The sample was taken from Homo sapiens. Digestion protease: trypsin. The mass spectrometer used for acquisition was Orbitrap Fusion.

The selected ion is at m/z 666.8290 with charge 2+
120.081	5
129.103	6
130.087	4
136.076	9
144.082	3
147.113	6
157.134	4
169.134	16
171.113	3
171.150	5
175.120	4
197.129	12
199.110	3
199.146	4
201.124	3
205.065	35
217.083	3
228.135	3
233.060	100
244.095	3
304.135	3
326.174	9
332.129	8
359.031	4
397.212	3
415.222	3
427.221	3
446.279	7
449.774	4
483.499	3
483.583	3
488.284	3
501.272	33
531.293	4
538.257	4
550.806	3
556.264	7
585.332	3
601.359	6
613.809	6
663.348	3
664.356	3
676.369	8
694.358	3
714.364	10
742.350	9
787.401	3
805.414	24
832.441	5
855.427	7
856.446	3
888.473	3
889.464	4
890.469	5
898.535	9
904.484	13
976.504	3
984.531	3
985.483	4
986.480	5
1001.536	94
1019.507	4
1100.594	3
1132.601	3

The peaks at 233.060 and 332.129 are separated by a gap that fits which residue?
Gap of 99.069 observed, consistent with residue mass 99.068 for valine (V).

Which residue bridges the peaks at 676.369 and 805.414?
Taking the difference yields 129.045, in agreement with glutamate (E), residue mass 129.043.

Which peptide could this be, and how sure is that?
C[Carboxymethyl]AVPVETEWLK - firm, 99%

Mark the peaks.
y(1)-18 129.103
y(1)-17 130.087
y(1) 147.113
int VP-28 169.134
int AV 171.113
int VP 197.129
a(2) 205.065
b(2) 233.060
a(3) 304.135
int PVE 326.174
b(3) 332.129
int PVET 427.221
y(3) 446.279
y(8)^2 501.272
y(9)^2 550.806
int PVETE 556.264
y(5) 676.369
y(6)-18 787.401
y(6) 805.414
y(7) 904.484
y(8) 1001.536

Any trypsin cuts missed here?
No, none.